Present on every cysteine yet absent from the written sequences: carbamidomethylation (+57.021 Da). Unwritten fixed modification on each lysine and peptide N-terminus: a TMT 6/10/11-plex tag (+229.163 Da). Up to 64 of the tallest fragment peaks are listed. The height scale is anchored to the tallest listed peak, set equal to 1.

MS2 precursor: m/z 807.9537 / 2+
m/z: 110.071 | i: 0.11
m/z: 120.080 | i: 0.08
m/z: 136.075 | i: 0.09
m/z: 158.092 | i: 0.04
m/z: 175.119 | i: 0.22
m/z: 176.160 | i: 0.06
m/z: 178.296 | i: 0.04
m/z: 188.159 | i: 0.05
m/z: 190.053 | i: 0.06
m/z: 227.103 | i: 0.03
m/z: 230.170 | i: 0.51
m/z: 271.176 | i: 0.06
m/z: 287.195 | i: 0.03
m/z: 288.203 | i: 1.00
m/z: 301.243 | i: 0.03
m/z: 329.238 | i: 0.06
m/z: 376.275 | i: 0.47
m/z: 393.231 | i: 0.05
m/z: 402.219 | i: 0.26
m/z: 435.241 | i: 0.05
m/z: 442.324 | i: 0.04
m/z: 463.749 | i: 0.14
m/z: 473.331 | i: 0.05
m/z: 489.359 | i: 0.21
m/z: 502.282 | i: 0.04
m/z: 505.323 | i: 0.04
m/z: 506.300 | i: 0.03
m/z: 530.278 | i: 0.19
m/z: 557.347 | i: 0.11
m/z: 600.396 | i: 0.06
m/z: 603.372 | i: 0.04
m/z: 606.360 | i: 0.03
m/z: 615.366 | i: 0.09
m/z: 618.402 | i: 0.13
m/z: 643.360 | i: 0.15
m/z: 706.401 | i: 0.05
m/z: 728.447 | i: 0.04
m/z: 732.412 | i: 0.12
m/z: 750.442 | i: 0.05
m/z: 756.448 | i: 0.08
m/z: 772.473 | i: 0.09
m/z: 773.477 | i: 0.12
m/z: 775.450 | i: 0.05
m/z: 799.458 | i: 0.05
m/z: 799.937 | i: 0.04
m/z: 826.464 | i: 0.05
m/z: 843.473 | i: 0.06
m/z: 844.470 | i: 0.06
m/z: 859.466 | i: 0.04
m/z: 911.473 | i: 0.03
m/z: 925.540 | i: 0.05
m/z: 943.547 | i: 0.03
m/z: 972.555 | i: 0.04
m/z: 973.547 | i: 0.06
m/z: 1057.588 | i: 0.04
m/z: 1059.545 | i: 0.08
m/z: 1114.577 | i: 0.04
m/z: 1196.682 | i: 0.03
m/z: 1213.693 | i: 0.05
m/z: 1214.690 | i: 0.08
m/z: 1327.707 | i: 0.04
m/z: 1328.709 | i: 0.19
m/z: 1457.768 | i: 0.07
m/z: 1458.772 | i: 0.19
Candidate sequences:
1. GDQILSVNGVDLR	99%
Mods: only the fixed ones
Molecular formula: C66[13C]4H120N19[15N]O23
Mass error: -0.7 ppm
Backbone bonds with an ion: 8 of 12
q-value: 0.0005
Measured neutral mass: 1613.893 Da
Order taken from the database: V7-D11
Peak identities: 158.092 [y1-NH3] | 175.119 [y1] | 230.170 [cleaved tag] | 271.176 [y2-NH3] | 287.195 [b1] | 288.203 [y2] | 402.219 [b2] | 502.282 [a3] | 530.278 [b3] | 615.366 [a4] | 643.360 [b4] | 728.447 [a5] | 756.448 [b5] | 826.464 [b6-NH3] | 843.473 [b6] | 844.470 [b6 13C] | 859.466 [y8] | 972.555 [y9] | 1196.682 [y11-NH3] | 1213.693 [y11] | 1327.707 [b11] | 1328.709 [y12]

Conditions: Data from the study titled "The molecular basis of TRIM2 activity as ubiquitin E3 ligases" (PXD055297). Organisms in this study: Homo sapiens and Mus musculus. Cleavage enzyme: trypsin. Fragmentation was done with HCD.